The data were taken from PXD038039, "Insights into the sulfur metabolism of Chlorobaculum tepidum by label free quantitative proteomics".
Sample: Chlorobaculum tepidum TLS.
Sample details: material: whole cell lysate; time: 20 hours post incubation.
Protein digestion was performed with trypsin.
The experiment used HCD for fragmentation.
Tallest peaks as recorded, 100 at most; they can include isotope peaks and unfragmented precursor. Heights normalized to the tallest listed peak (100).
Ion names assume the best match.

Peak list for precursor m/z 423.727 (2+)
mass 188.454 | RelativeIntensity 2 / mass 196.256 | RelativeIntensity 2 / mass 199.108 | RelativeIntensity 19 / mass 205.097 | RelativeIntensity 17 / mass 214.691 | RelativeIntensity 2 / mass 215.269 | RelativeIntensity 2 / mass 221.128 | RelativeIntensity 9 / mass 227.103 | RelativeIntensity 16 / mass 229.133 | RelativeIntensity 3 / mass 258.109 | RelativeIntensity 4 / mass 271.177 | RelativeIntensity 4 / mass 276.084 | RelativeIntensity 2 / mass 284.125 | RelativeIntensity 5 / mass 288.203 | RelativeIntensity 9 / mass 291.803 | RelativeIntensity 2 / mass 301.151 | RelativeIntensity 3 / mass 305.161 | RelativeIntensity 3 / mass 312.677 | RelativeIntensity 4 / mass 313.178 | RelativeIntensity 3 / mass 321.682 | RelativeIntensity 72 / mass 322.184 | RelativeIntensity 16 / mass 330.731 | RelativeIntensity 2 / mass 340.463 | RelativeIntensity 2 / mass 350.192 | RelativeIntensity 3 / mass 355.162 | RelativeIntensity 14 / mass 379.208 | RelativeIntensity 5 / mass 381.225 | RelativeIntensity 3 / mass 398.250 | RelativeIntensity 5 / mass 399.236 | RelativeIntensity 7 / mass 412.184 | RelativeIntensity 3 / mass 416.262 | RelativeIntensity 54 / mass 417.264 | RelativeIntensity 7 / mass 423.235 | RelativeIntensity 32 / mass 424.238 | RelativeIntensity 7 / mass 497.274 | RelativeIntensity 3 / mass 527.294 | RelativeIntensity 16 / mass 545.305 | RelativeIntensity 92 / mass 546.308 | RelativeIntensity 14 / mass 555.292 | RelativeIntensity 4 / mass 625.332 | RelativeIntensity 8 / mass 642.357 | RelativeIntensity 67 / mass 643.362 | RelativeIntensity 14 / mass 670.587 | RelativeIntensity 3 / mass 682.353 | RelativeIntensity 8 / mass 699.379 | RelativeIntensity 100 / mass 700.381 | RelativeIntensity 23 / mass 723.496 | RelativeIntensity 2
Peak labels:
* 288.20 = y2 +IR
* 416.26 = y3 +Q
* 545.31 = y4 +E
* 642.36 = y5 +P
* 321.68 = y5²⁺
* 699.38 = y6 +G
* 350.19 = y6²⁺
* 205.10 = b2 +FG
* 271.18 = y2-NH3
* 398.25 = y3-H2O
* 399.24 = y3-NH3
* 527.29 = y4-H2O
* 625.33 = y5-NH3
* 312.68 = y5-H2O²⁺
* 682.35 = y6-NH3
* 199.11 = int(PE-CO)
* 227.10 = int(PE)
* 258.11 = int(EQ)
* 284.13 = int(GPE)
* 355.16 = int(PEQ)
* 412.18 = int(GPEQ)
* 313.18 = y5-H2O²⁺ isotope
* 322.18 = y5²⁺ isotope
* 417.26 = y3 isotope
* 546.31 = y4 isotope
* 643.36 = y5 isotope
* 700.38 = y6 isotope
ID: FGPEQIR - near certain
PTMs: none | Molecular formula: C38H59N11O11 | Theoretical neutral mass: 845.4396 Da | Bond coverage: 5 of 6 | From protein: Pyruvate flavodoxin/ferrodoxin oxidoreductase (nifJ, Q8KC02) | Location: 475-481 | Observed mass: 845.439 Da